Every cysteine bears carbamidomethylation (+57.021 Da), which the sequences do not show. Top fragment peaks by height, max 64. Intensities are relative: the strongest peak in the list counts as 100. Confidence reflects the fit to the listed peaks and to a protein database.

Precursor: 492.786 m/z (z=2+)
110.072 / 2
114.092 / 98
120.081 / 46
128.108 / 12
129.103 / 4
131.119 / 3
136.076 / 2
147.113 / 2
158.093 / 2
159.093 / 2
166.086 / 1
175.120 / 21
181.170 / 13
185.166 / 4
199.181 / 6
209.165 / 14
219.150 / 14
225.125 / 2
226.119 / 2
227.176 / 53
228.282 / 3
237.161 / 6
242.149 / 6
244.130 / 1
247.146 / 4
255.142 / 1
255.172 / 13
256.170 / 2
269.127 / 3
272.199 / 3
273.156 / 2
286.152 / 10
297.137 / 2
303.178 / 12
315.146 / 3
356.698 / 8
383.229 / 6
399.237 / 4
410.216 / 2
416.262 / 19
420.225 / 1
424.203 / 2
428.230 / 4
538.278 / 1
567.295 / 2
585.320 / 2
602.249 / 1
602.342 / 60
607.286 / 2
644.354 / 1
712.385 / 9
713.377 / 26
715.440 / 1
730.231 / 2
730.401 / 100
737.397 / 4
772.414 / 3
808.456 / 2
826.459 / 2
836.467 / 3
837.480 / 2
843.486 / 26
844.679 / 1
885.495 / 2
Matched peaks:
| m/z | ion |
|---|---|
| 175.120 | y1 |
| 303.178 | y2 |
| 416.262 | y3 |
| 602.342 | y4 |
| 730.401 | y5 |
| 843.486 | y6 |
| 255.172 | b2 |
| 383.229 | b3 |
| 158.093 | y1-NH3 |
| 286.152 | y2-NH3 |
| 399.237 | y3-NH3 |
| 585.320 | y4-NH3 |
| 713.377 | y5-NH3 |
| 826.459 | y6-NH3 |
| 237.161 | b2-H2O |
| 114.092 | a1 |
| 227.176 | a2 |
| 242.149 | internal-LQ |
| 315.146 | internal-QW |
| 428.230 | internal-LQW |
| 159.093 | Imm-W |
Putative IDs:
1. [Acetyl]-VLQWIQR (0.85)
Monoisotopic mass: 983.5553 Da | Protein: Phosphoserine aminotransferase (692964, Q2F5M8) | Position in protein: 249-255 | Organism: Bombyx mori | Residues the ladder does not order: none

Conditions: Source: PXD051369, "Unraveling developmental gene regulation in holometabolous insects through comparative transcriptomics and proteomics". Sample source (organism): Bombyx mori. Conditions of this sample: material: whole animal; time: pupa, day 3 post-pupation; stage: pupa. The digesting enzyme was trypsin. Recorded with HCD fragmentation (instrument: Orbitrap Exploris 480).